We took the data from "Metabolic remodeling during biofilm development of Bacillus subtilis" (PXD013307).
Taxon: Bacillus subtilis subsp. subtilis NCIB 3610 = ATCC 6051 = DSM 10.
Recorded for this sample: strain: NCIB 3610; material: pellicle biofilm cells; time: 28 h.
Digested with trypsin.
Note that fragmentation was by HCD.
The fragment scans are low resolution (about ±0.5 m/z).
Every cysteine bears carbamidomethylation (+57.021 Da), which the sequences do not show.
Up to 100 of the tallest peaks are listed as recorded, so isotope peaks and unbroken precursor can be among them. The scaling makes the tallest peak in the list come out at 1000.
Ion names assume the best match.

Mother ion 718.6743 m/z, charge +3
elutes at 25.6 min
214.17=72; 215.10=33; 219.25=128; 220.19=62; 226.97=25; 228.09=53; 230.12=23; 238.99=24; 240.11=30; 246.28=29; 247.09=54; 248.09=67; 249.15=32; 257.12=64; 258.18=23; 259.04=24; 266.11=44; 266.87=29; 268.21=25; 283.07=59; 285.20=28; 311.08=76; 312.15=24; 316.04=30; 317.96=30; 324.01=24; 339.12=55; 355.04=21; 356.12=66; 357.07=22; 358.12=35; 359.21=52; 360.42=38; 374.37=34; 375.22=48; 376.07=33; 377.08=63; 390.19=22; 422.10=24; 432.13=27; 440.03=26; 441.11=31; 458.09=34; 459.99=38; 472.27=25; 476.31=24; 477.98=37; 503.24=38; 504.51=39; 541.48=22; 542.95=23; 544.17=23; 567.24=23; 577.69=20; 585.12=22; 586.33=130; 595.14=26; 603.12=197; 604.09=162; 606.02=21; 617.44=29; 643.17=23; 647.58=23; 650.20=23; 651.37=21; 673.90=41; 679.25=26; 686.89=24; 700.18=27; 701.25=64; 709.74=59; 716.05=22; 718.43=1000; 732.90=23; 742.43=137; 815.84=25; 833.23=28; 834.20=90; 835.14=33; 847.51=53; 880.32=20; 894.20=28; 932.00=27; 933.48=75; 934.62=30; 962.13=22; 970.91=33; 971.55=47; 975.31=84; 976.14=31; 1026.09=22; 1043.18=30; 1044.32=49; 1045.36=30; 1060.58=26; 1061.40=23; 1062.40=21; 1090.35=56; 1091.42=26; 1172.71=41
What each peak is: 246.28 -> y2 +AR, 374.37 -> y3 +Q, 503.24 -> y4 +E, 617.44 -> y5 +N, 847.51 -> y7 +ET, 975.31 -> y8 +Q, 1090.35 -> y9 +D, 673.90 -> y11 2+ +KQ, 742.43 -> y12 2+ +H, 815.84 -> y13 2+ +F, 970.91 -> y15 2+ +YF, 214.17 -> b2 +NV, 377.08 -> b3 +Y, 228.09 -> y2-H2O, 356.12 -> y3-H2O, 357.07 -> y3-H2O iso1, 976.14 -> y8 iso1, 1091.42 -> y9 iso1
Suggested sequence: NVYFFHKQDQETNEQAR
Reliability: firm, 99%
Modifications: none; Chemical formula: C94H136N28O31; Precursor error: +3.9 ppm; Matched intensity: 17%; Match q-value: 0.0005; Organism: Bacillus subtilis; Observed mass: 2153.001 Da